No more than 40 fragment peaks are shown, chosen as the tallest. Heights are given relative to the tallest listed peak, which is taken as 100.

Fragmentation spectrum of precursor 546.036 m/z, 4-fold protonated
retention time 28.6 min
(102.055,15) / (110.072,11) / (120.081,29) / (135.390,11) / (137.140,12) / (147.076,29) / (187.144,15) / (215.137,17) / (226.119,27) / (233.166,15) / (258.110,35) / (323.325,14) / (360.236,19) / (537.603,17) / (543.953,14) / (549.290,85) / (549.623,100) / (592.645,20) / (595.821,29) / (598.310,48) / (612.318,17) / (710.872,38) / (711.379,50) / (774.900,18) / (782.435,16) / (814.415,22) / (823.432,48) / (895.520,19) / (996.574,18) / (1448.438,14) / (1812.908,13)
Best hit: SSTLFPQMVGHTIAVHDGRK
Confidence: confident, 99%
Modifications: none; Monoisotopic mass: 2180.1161 Da; Intensity explained: 83%; Bond coverage: 11 of 19; Organism: Eubacterium maltosivorans; Precursor neutral mass: 2180.115 Da; Stretches of unproven order: S1-L4, M8-V9, G10-H11, H16-D17, G18-K20
Matched peaks: Imm-H at 110.072 | Imm-F at 120.081 | a2 at 147.076 | int(TL-CO) at 187.144 | int(TL) at 215.137 | int(PQ) at 226.119 | b3-H2O at 258.110 | y3 at 360.236 | y15^3 at 549.290 | y15^3 M+1 at 549.623 | y11^2 at 595.821 | y16^3 at 598.310 | y5 at 612.318 | y13^2 at 710.872 | y6 at 711.379 | y14^2 at 774.900 | y7 at 782.435 | y15-H2O^2 at 814.415 | y15^2 at 823.432 | y8 at 895.520 | y9 at 996.574

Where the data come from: Origin (species): Eubacterium maltosivorans. Sample details: material: cells; medium: basal medium with 2.5 g/L peptone and 2.5 g/L yeast extract; time: late exponential phase. Digestion enzyme: trypsin. MS instrument: Orbitrap Exploris 480 | fragmentation: HCD.